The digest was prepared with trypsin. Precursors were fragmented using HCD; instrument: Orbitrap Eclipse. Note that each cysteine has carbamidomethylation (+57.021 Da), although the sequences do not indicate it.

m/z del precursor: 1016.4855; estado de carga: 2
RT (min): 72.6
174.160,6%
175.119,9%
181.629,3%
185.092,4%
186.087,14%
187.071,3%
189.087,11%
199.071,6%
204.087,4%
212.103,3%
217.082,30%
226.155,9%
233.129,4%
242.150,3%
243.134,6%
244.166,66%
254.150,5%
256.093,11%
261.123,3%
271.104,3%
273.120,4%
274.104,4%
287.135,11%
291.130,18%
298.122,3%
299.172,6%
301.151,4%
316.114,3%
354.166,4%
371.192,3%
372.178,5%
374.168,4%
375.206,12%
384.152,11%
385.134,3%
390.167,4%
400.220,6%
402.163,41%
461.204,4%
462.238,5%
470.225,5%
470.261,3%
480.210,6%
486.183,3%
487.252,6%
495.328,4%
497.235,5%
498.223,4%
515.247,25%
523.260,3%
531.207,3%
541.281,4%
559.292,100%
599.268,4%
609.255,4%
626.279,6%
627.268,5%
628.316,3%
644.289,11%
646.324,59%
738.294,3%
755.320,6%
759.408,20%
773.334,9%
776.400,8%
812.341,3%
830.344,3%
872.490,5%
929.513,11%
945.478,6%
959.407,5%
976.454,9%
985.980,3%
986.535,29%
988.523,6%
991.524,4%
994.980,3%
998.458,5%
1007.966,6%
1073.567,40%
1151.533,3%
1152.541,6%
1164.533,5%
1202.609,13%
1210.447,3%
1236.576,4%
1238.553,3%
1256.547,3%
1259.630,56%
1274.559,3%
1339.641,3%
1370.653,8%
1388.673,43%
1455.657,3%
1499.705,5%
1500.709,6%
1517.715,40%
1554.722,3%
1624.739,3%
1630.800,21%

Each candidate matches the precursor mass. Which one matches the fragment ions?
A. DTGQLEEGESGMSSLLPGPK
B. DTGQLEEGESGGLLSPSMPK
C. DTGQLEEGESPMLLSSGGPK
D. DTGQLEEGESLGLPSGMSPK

Answer: B

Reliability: confident
Ion assignments: y(2) 244.166; y(3) 375.206; y(4) 462.238; y(5) 559.292; y(6) 646.324; y(7) 759.408; y(8) 872.490; y(9) 929.513; y(10) 986.535; y(11) 1073.567; y(12) 1202.609; y(13) 1259.630; y(14) 1388.673; y(15) 1517.715; y(16) 1630.800; b(2) 217.082; b(3) 274.104; b(4) 402.163; b(5) 515.247; b(6) 644.289; b(7) 773.334; y(2)-H2O 226.155; y(5)-H2O 541.281; y(6)-H2O 628.316; y(14)-H2O 1370.653; y(15)-H2O 1499.705; b(2)-H2O 199.071; b(3)-H2O 256.093; b(4)-H2O 384.152; b(4)-NH3 385.134; b(5)-H2O 497.235; b(5)-NH3 498.223; b(6)-H2O 626.279; b(6)-NH3 627.268; b(7)-H2O 755.320; b(8)-H2O 812.341; b(15)-H2O 1455.657; a(2) 189.087; a(4) 374.168; a(5) 487.252; parent-NH3²⁺ 1007.966; int. SP 185.092; int. GQ 186.087; int. EG 187.071; int. QL 242.150; int. LE 243.134; int. TGQ 287.135; int. GQL 299.172; int. EEG 316.114; int. LEE-H2O 354.166; int. QLE 371.192; int. LEE 372.178; int. TGQL 400.220; y(15)-H2O isotope 1500.709